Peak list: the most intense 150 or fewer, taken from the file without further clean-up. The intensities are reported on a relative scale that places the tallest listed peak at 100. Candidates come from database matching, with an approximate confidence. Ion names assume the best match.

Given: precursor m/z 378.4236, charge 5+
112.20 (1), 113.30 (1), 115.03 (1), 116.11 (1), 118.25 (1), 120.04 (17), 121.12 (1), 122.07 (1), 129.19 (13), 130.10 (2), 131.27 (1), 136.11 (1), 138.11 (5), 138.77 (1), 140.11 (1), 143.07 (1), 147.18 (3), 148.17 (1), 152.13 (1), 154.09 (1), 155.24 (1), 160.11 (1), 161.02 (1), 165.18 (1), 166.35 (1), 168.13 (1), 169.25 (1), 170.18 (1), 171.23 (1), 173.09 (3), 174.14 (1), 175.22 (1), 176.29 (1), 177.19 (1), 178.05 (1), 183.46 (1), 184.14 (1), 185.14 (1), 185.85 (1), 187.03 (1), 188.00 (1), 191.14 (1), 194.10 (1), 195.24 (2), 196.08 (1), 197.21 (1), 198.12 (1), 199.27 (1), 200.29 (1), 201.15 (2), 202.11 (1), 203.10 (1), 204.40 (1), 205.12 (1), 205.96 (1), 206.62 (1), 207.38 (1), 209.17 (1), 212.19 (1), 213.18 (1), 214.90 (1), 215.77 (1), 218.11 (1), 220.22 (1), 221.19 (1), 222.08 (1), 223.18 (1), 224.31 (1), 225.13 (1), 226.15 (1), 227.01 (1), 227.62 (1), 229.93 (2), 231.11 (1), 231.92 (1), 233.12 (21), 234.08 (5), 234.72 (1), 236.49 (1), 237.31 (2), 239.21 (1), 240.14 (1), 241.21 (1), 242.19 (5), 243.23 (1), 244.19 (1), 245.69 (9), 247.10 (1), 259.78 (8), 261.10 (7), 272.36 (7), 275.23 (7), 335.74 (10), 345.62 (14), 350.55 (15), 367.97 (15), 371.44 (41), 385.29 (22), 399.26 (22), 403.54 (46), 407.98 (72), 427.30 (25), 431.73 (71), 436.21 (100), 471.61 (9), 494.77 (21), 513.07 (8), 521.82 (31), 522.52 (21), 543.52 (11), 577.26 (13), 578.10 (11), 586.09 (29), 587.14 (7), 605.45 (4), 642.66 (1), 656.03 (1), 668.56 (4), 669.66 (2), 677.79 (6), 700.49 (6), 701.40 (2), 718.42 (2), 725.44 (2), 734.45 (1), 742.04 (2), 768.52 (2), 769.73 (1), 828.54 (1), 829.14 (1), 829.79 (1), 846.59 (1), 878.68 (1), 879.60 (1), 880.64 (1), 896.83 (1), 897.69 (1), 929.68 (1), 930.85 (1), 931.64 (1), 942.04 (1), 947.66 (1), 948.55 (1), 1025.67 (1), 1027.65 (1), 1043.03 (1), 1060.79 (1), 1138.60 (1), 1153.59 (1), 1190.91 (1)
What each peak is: 120.04 -> immonium F; 129.19 -> y_1-H2O; 138.11 -> y_2^2+; 147.18 -> y_1; 233.12 -> a_2; 259.78 -> b_4^2+; 261.10 -> b_2; 275.23 -> y_2; 471.61 -> y_8^2+; 521.82 -> y_9^2+; 543.52 -> y_14^3+; 586.09 -> y_10^2+ or b_10-H2O^2+; 605.45 -> b_5; 718.42 -> b_6
Leading candidate: FIKESIQTLKPVNDKK - high, 99%
PTMs: none
Mass error: -0.7 ppm
Intensity explained: 21%
Bond coverage: 8 of 15
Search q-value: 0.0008
Organism: Staphylococcus aureus
Measured neutral mass: 1887.082 Da
Residues the ladder does not order: F1-I2, K3-E4, L9-D14

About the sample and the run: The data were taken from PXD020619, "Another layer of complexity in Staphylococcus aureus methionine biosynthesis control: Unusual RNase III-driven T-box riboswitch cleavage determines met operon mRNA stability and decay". organism=Staphylococcus aureus subsp. aureus str. Newman. The digest was prepared with trypsin. The fragment scans are low resolution (about ±0.5 m/z).